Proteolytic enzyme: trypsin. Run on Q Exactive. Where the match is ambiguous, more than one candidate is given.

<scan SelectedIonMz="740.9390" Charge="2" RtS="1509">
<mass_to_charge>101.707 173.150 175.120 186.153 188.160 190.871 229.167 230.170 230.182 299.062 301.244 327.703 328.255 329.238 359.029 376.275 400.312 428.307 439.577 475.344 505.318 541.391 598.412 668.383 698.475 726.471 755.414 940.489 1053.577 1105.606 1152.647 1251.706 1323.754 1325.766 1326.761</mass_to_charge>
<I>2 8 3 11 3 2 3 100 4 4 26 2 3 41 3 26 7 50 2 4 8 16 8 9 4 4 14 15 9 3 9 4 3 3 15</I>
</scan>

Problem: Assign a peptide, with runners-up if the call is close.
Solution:
- (tmt)-VVIGQSYEK(tmt)	0.99

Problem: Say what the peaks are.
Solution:
y1	376.275
y2	505.318
y3	668.383
y4	755.414
y6	940.489
y7	1053.577
y8	1152.647
b1	329.238
b2	428.307
b3	541.391
b4	598.412
b5	726.471
b8	1105.606
a1	301.244
a2	400.312
a5	698.475
cleaved tag	230.170

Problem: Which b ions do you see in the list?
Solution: b1, b2, b3, b4, b5 and b8.

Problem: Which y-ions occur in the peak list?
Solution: y1, y2, y3, y4, y6, y7 and y8.

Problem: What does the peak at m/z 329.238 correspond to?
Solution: Assignment for m/z 329.238: b1, i.e. the first residue (V), charge 1+.